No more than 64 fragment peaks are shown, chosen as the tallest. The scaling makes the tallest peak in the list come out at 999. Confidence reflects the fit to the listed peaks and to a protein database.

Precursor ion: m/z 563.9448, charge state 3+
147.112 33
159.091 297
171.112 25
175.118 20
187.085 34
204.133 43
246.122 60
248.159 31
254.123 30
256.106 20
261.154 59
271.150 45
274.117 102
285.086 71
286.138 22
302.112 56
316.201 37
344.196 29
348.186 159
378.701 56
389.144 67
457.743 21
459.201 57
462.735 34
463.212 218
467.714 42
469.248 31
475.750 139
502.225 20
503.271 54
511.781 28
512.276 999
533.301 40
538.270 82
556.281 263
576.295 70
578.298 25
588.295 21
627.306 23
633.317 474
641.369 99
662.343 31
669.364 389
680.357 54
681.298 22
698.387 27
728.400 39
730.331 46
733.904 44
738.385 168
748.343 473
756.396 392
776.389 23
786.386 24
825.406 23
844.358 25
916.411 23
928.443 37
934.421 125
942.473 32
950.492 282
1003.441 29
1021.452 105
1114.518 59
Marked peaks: imm W (159.091); internal-GL (171.112); y1 (204.133); internal-SW-CO (246.122); b2-NH3 (254.123); internal-SW-H2O (256.106); y2 (261.154); b2 (271.150); internal-SW (274.117); internal-PTS (286.138); internal-WD (302.112); y3 (348.186); b7^2 (378.701); internal-SWD (389.144); y8-NH3^2 (459.201); b8-H2O^2 (462.735); y4 (463.212); y8^2 (467.714); b4 (469.248); y9-H2O^2 (502.225); b5-H2O (538.270); b5 (556.281); y5 (576.295); y6 (633.317); a6 (641.369); b6 (669.364); a7 (728.400); y7-H2O (730.331); b7-H2O (738.385); y7 (748.343); b7 (756.396); y8-H2O (916.411); y8 (934.421); b8 (942.473); y9-H2O (1003.441); y9 (1021.452); b10 (1114.518)
Possible sequences: {"NRPTSISWDGLDSGK[+57.0215]": 0.70}
Observed mass: 1688.813 Da

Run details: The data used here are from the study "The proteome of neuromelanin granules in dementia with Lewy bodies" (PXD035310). Sample: Homo sapiens. The digesting enzyme was trypsin. For these measurements the instrument was Orbitrap Fusion Lumos and fragmentation was done by HCD.